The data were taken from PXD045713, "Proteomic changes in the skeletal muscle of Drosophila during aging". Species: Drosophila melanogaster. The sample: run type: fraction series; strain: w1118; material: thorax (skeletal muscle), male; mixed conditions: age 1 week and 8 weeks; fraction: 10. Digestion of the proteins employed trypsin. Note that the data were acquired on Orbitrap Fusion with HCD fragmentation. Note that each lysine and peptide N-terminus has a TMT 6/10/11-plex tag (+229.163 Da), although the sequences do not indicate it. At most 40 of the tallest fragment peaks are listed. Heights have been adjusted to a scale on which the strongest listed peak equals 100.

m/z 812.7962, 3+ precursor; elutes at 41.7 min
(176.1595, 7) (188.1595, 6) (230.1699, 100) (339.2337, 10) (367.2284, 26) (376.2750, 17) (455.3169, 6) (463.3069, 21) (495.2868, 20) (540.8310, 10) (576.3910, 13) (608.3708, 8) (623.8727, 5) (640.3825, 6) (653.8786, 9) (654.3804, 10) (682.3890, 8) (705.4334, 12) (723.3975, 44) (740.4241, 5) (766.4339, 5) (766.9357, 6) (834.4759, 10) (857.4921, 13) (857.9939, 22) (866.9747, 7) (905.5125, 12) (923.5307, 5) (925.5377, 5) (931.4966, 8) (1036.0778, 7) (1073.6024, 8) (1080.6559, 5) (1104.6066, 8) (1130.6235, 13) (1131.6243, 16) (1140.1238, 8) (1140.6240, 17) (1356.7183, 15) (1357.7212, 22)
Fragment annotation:
376.28,y1 +K
463.31,y2 +S
576.39,y3 +L
705.43,y4 +E
834.48,y5 +E
905.51,y6 +A
1073.60,y8 +PA
1130.62,y9 +G
1356.72,y11 +PE
857.49,y12 2+ +K
367.23,b1 +H
495.29,b2 +Q
608.37,b3 +L
723.40,b4 +D
1080.66,b5 +K
540.83,b5 2+
653.88,b7 2+ +PE
682.39,b8 2+ +G
766.43,b10 2+ +PA
339.23,a1
455.32,internal KP
230.17,tag ion
654.38,b7 2+ 13C
766.94,b10 2+ 13C
857.99,y12 2+ 13C
1131.62,y9 13C
1357.72,y11 13C
Proposed peptide: HQLDKPEGPAAEELSK (secure)
Bonds covered: 13 of 15
Source protein: Muscle-specific protein 300 kDa (Msp300, M9MRD1)
Species: Drosophila melanogaster
Measured neutral mass: 2435.367 Da